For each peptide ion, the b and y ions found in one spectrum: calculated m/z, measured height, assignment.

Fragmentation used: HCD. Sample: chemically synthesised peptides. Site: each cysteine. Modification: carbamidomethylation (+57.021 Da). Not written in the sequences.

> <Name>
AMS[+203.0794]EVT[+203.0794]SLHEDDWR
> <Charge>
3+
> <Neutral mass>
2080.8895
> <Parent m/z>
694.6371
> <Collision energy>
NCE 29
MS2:
175.119, int 6 <y1>
203.085, int 7 <b2>
361.198, int 100 <y2>
476.225, int 10 <y3>
591.252, int 7 <y4>
720.295, int 14 <y5>
721.307, int 4 <b5>
857.354, int 35 <y6>
970.438, int 10 <y7>
1057.470, int 19 <y8>
1361.597, int 4 <y9>
1362.609, int 2 <b9>

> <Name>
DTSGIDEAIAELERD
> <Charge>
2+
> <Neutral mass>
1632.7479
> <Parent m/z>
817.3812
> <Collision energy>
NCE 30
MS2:
217.082, int 18 <b2>
290.146, int 14 <y2>
304.114, int 2 <b3>
361.135, int 35 <b4>
419.188, int 17 <y3>
474.219, int 18 <b5>
532.273, int 28 <y4>
589.246, int 5 <b6>
661.315, int 30 <y5>
718.289, int 5 <b7>
732.352, int 94 <y6>
789.326, int 13 <b8>
845.436, int 54 <y7>
902.410, int 4 <b9>
916.473, int 46 <y8>
973.447, int 2 <b10>
1045.516, int 29 <y9>
1102.490, int 1 <b11>
1160.543, int 100 <y10>
1273.627, int 10 <y11>
1330.649, int 16 <y12>
1417.681, int 9 <y13>

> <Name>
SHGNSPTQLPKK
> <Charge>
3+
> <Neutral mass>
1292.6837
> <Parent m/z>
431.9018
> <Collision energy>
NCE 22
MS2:
147.113, int 14 <y1>
225.098, int 51 <b2>
242.101, int 4 <b5^2>
275.208, int 4 <y2>
282.120, int 10 <b3>
290.627, int 27 <b6^2>
307.205, int 7 <y5^2>
341.151, int 22 <b7^2>
372.261, int 66 <y3>
405.180, int 12 <b8^2>
406.255, int 24 <y7^2>
449.771, int 9 <y8^2>
461.723, int 9 <b9^2>
483.195, int 49 <b5>
485.345, int 39 <y4>
535.304, int 100 <y10^2>
574.296, int 3 <b11^2>
613.403, int 55 <y5>
681.295, int 8 <b7>
714.451, int 18 <y6>
809.354, int 21 <b8>
811.504, int 7 <y7>
922.438, int 9 <b9>

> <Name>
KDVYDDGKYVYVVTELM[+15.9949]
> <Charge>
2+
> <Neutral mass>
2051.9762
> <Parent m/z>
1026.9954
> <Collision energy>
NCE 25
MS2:
166.053, int 33 <y1>
244.129, int 4 <b2>
279.137, int 96 <y2>
343.198, int 8 <b3>
408.180, int 17 <y3>
506.261, int 8 <b4>
509.228, int 71 <y4>
608.296, int 46 <y5>
621.288, int 21 <b5>
673.817, int 8 <b11^2>
707.364, int 17 <y6>
723.351, int 21 <b12^2>
736.315, int 25 <b6>
772.885, int 17 <b13^2>
823.409, int 21 <b14^2>
870.428, int 21 <y7>
887.930, int 83 <b15^2>
921.431, int 21 <b8>
944.472, int 100 <b16^2>
969.496, int 4 <y8>
1084.495, int 12 <b9>
1183.563, int 38 <b10>
1346.626, int 17 <b11>
1445.695, int 17 <b12>
1544.763, int 17 <b13>

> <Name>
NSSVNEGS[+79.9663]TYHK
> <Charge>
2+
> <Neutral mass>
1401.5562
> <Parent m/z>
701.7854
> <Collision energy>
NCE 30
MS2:
147.113, int 21 <y1>
202.082, int 92 <b2>
284.172, int 27 <y2>
289.114, int 25 <b3>
447.235, int 13 <y3>
548.283, int 17 <y4>
601.248, int 32 <y10^2>
631.268, int 13 <b6>
772.303, int 17 <y6>
901.345, int 14 <y7>
1015.388, int 100 <y8>
1114.456, int 28 <y9>
1201.489, int 35 <y10>

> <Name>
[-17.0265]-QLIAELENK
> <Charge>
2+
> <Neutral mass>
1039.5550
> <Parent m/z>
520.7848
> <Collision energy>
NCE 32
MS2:
147.113, int 14 <y1>
225.123, int 11 <b2>
261.156, int 37 <y2>
338.207, int 49 <b3>
352.185, int 2 <y6^2>
409.245, int 19 <b4>
503.282, int 50 <y4>
538.287, int 6 <b5>
632.325, int 49 <y5>
703.362, int 100 <y6>
816.446, int 9 <y7>

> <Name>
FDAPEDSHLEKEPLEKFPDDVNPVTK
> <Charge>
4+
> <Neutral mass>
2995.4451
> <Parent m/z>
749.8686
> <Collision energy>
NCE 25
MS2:
248.160, int 3 <y2>
263.103, int 56 <b2>
334.140, int 25 <b3>
444.282, int 3 <y4>
492.753, int 8 <y9^2>
533.619, int 4 <y14^3>
566.288, int 6 <y10^2>
630.335, int 3 <y11^2>
657.393, int 3 <y6>
662.346, int 1 <y17^3>
671.658, int 1 <b17^3>
699.812, int 4 <b12^2>
772.420, int 3 <y7>
774.737, int 6 <y20^3>
799.925, int 13 <y14^2>
813.080, int 4 <y21^3>
856.094, int 6 <y22^3>
864.446, int 3 <y15^2>
888.445, int 100 <y23^3>
912.124, int 55 <y24^3>
928.494, int 3 <y16^2>
933.449, int 4 <b16^2>
950.466, int 22 <y25^3>
950.787, int 32 <b25^3>
984.500, int 14 <y9>
1006.984, int 3 <b17^2>
1049.557, int 1 <y18^2>
1131.568, int 4 <y10>

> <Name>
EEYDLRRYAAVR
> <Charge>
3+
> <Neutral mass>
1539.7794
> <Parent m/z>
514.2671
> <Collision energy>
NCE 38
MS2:
175.119, int 100 <y1>
259.092, int 36 <b2>
274.187, int 11 <y2>
345.224, int 42 <y3>
368.217, int 42 <y6^2>
416.262, int 50 <y4>
481.738, int 11 <b7^2>
502.809, int 42 <y8^2>
560.323, int 14 <y9^2>
579.325, int 56 <y5>
598.788, int 14 <b9^2>
641.854, int 17 <y10^2>
683.841, int 17 <b11^2>
706.376, int 6 <y11^2>

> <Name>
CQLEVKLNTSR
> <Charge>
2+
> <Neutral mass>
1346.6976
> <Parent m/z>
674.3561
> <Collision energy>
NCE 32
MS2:
175.119, int 14 <y1>
262.151, int 4 <y2>
289.096, int 100 <b2>
359.714, int 4 <y6^2>
363.199, int 8 <y3>
402.181, int 34 <b3>
409.248, int 6 <y7^2>
473.769, int 4 <y8^2>
477.242, int 24 <y4>
530.311, int 16 <y9^2>
531.223, int 24 <b4>
590.326, int 48 <y5>
594.341, int 6 <y10^2>
630.292, int 6 <b5>
718.421, int 66 <y6>
817.489, int 62 <y7>
871.471, int 4 <b7>
946.532, int 74 <y8>
1059.616, int 76 <y9>

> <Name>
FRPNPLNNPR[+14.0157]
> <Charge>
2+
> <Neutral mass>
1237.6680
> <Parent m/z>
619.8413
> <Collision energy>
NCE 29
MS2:
189.135, int 9 <y1>
286.187, int 8 <y2>
304.177, int 46 <b2>
362.709, int 4 <y6^2>
400.230, int 1 <y3>
468.257, int 33 <y8^2>
515.273, int 10 <b4>
546.307, int 5 <y9^2>
612.325, int 2 <b5>
724.410, int 22 <y6>
725.409, int 8 <b6>
839.452, int 8 <b7>
935.506, int 100 <y8>
953.495, int 25 <b8>
1050.548, int 8 <b9>

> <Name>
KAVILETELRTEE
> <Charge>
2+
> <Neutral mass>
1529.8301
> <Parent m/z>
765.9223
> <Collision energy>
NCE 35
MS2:
148.060, int 9 <y1>
200.139, int 24 <b2>
299.208, int 50 <b3>
378.151, int 2 <y3>
412.292, int 44 <b4>
525.376, int 13 <b5>
534.252, int 10 <y4>
647.336, int 41 <y5>
654.419, int 6 <b6>
692.396, int 2 <b12^2>
755.466, int 2 <b7>
776.378, int 15 <y6>
877.426, int 54 <y7>
884.509, int 2 <b8>
997.593, int 1 <b9>
1006.469, int 65 <y8>
1119.553, int 100 <y9>
1232.637, int 60 <y10>
1331.705, int 27 <y11>
1402.742, int 16 <y12>

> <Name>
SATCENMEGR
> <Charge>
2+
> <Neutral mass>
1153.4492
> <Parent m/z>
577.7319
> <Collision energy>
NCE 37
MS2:
159.076, int 42 <b2>
175.119, int 14 <y1>
232.140, int 47 <y2>
260.124, int 10 <b3>
361.183, int 27 <y3>
448.173, int 12 <y7^2>
492.223, int 30 <y4>
606.266, int 73 <y5>
735.309, int 100 <y6>
895.340, int 77 <y7>
996.387, int 46 <y8>

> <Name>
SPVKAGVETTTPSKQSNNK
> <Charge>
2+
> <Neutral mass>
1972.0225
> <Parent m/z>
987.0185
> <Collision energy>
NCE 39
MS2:
147.113, int 7 <y1>
185.092, int 100 <b2>
261.156, int 12 <y2>
284.160, int 51 <b3>
375.199, int 15 <y3>
412.255, int 16 <b4>
462.231, int 37 <y4>
483.293, int 44 <b5>
540.314, int 15 <b6>
590.289, int 26 <y5>
639.382, int 10 <b7>
805.416, int 9 <y7>
845.442, int 15 <y16^2>
902.469, int 87 <y8>
1003.517, int 20 <y9>
1071.568, int 10 <b11>
1205.612, int 16 <y11>
1490.745, int 13 <y14>